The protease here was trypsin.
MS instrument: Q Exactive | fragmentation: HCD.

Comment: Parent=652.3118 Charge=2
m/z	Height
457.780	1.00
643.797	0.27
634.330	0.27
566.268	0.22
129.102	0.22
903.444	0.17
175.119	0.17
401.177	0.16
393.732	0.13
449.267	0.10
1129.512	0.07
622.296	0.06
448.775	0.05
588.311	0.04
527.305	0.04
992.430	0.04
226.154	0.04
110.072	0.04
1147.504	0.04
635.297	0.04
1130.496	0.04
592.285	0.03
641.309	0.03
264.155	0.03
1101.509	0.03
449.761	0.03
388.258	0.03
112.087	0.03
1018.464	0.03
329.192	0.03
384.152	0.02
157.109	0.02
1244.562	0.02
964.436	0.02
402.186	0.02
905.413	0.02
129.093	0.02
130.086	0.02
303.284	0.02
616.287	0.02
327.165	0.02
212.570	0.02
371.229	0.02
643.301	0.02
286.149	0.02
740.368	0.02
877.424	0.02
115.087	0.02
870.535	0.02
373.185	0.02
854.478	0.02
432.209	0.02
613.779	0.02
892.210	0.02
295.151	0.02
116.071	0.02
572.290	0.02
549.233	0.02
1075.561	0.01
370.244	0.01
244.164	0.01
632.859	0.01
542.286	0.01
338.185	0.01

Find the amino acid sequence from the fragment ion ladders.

Precursor m/z = 652.3118, charge = 2+, neutral mass = 1302.609 Da.

The y-ion series, read from the C-terminus, with a start of 19.018 (water plus a proton):
y1 175.119: +156.101 = R
y? 641.309: +466.190 = an unread stretch
y? 740.368: +99.059 = V
y? 903.444: +163.076 = Y
y? 1018.464: +115.020 = D
y? 1147.504: +129.040 = E
What is left from the last y ion to MH+: 156.11 = R

The b-ion series, read from the N-terminus, with a start of 1.007 (one proton):
b2 286.149: +285.142 = possibly E + R, or V + W (order not shown)
b3 401.177: +115.028 = D
b? 905.413: +504.236 = an unread stretch
b? 992.430: +87.017 = S
Delta (MH+ - H2O - last b): 293.18 = possibly H + R (order not shown)

Across the two ladders, b 905.413 to the complement of y 641.309: 242.10 = possibly N + Q (order not shown)
Across the two ladders, b 992.430 to the complement of y 175.119: 137.07 = H

That gives REDYV<242.10>SHR; these steps do not settle the rest.

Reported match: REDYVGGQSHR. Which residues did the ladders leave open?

The gap of 242.10 is GGQ, calculated 242.102.
The whole peptide comes to 1302.607 Da, against 1302.609 measured.

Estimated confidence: 99%
Fragment annotation:
- y1, 175.119
- y6, 641.309
- y7, 740.368
- y8, 903.444
- y9, 1018.464
- y10, 1147.504
- b2, 286.149
- b3, 401.177
- b8, 905.413
- b9, 992.430
- b10, 1129.512
- y1-H2O, 157.109
- y2-NH3, 295.151
- y5-H2O, 566.268
- y10-NH3, 1130.496
- b3-NH3, 384.152
- a3, 373.185
- a10, 1101.509
- precursor-H2O++, 643.301
- precursor-NH3++, 643.797
- immonium H, 110.072
- immonium R-NH3, 112.087